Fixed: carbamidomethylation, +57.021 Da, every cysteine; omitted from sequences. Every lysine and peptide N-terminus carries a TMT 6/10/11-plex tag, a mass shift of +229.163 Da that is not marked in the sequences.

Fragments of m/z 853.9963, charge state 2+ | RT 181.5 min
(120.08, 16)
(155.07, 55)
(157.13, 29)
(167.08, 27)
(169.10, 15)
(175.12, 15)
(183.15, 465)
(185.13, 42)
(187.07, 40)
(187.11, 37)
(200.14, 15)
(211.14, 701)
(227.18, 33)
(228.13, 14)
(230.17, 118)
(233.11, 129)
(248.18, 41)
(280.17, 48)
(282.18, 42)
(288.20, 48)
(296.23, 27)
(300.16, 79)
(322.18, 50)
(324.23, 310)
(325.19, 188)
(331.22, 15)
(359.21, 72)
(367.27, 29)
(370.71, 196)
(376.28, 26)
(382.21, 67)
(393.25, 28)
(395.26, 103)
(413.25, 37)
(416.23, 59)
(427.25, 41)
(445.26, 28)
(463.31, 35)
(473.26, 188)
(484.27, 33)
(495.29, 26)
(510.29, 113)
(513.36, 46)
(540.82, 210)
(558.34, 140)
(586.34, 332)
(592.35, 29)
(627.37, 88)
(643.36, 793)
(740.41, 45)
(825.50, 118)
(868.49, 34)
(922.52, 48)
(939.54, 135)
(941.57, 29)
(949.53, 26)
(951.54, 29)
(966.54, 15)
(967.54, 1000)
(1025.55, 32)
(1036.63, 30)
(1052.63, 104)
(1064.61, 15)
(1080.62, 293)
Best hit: EGGLGPLNIPLLADV 99%
PTMs: only the fixed ones; Calculated monoisotopic mass: 1705.9817 Da; Error: -2.2 ppm; Explained intensity: 79%; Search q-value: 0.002; From protein: Peroxiredoxin-2 (PRDX2, P32119); Organism: Homo sapiens; Peptide ends: one end was not made by the enzyme; Order taken from the database: L7-N8, P10-A13, D14-V15
Explained peaks:
  157.13 internal LA-CO
  183.15 internal PL-CO
  185.13 internal LA
  187.07 internal AD
  200.14 internal LN-CO
  211.14 internal PL
  227.18 internal LL
  228.13 internal LN
  230.17 tag ion
  233.11 y2
  300.16 internal LAD
  324.23 internal IPL
  325.19 internal PLN
  331.22 a1
  359.21 b1
  382.21 internal GPLN
  395.26 internal PLLA
  416.23 b2
  445.26 a3
  473.26 b3
  510.29 internal PLLAD
  558.34 a4
  586.34 b4
  627.37 y6
  643.36 b5
  740.41 b6
  939.54 a8
  949.53 b8-H2O
  967.54 b8
  1052.63 a9
  1080.62 b9

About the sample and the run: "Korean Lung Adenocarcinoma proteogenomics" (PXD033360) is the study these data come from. The biological source of the sample is Homo sapiens. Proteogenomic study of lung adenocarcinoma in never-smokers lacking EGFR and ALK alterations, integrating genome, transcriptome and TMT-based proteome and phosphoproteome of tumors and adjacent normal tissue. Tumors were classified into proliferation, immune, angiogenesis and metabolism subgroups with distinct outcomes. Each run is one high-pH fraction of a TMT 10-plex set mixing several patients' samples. Enzyme used for proteolysis: trypsin. Mass spectrometer Q Exactive, fragmentation HCD.